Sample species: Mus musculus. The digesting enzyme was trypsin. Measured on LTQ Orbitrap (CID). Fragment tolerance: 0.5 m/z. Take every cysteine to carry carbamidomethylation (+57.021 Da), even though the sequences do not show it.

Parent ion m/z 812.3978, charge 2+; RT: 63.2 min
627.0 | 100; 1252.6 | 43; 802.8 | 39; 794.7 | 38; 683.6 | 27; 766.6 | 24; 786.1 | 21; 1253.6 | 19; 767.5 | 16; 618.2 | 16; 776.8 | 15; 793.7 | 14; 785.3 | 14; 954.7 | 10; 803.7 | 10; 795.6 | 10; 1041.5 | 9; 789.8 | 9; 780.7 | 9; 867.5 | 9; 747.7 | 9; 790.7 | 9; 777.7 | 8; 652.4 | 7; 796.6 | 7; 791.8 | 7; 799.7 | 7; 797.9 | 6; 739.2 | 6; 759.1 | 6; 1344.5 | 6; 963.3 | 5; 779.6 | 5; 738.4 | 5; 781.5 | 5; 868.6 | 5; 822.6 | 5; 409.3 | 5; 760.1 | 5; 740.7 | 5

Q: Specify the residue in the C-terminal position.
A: Lysine, i.e. K.

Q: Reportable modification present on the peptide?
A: No reportable modification.

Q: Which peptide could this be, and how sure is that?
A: EELPNSSTPFLFDK (confidence 99%)

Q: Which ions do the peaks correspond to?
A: [(409.3, "y3"), (627.0, "y11(2+)"), (683.6, "y12(2+)"), (766.6, "y6"), (867.5, "y7"), (868.6, "y7 iso1"), (954.7, "y8"), (1041.5, "y9"), (1252.6, "y11"), (1253.6, "y11 iso1")]

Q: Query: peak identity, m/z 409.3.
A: m/z 409.3: y3, the last 3 residues (FDK), charge 1+.

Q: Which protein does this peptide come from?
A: Neurobeachin (Nbea, Q9EPN1), residues 1127 to 1140.

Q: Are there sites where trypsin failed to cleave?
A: Missed cleavages: none.